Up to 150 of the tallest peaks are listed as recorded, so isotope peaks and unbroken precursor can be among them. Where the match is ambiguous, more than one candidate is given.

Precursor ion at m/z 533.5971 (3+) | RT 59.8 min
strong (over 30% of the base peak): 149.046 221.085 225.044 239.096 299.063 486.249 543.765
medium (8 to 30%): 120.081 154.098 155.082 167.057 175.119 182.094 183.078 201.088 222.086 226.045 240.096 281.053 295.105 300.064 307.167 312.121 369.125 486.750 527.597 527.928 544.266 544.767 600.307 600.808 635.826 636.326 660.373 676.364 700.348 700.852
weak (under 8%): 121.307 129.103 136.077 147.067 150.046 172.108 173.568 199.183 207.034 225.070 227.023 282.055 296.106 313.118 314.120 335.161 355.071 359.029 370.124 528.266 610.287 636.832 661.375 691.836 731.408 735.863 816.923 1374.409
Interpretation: QAEAIDFMGASFRR
Certainty: 99%
Elemental formula: C69H107N21O21S
Monoisotopic mass: 1597.7671 Da
Precursor error: +1.5 ppm
Backbone bonds with an ion: 7 of 13
Residues the ladder does not order: F7-R13
Fragment ions:
mz,ion
120.081,imm(F)
172.108,a2+
175.119,y1+
182.094,b2-H2O+
183.078,b2-NH3+
312.121,b3-NH3+
486.249,y8++
486.750,y8++ 13C
527.597,prec-H2O+++
527.928,prec-NH3+++
528.266,prec-NH3+++ 13C
543.765,y9++
544.266,y9++ 13C
544.767,y9++ 13C2
600.307,y10++
600.808,y10++ 13C
610.287,b6-H2O+
635.826,y11++
636.326,y11++ 13C
636.832,y11++ 13C2
691.836,y12-NH3++
700.348,y12++
700.852,y12++ 13C
735.863,y13++

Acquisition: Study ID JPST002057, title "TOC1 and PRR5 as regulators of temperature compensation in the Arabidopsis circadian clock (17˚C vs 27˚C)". The sample was prepared from Arabidopsis thaliana. Protease for the digest: trypsin. Instrument: Orbitrap Exploris 480, HCD.